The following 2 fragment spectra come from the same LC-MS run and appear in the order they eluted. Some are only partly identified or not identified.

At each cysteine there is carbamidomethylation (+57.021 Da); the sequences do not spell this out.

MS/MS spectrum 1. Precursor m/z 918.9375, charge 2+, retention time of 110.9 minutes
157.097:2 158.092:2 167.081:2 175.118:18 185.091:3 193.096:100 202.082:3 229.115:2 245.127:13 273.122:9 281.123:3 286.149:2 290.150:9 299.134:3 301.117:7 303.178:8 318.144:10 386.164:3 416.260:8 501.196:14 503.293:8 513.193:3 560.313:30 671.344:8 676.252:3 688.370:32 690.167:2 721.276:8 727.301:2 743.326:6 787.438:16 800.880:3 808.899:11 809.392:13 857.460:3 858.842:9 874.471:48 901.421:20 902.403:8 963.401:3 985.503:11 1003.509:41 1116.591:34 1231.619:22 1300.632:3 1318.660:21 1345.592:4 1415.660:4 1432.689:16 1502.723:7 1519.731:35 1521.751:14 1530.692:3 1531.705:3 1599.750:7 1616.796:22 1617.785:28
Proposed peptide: no reliable match

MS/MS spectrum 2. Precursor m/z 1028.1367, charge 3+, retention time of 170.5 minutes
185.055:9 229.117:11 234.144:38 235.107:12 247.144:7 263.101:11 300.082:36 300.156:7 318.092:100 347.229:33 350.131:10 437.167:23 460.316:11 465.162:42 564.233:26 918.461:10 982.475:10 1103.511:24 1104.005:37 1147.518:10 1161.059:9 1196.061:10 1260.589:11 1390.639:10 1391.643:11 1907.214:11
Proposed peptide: none found

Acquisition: Experimental condition: organism: Trichodesmium; material: colonies of mixed morphology; setting: open ocean surface, subtropical Atlantic; extract: SDS protein extract, tryptic digest. Digestion was done with trypsin. The mass spectrometer used for acquisition was Q Exactive HF.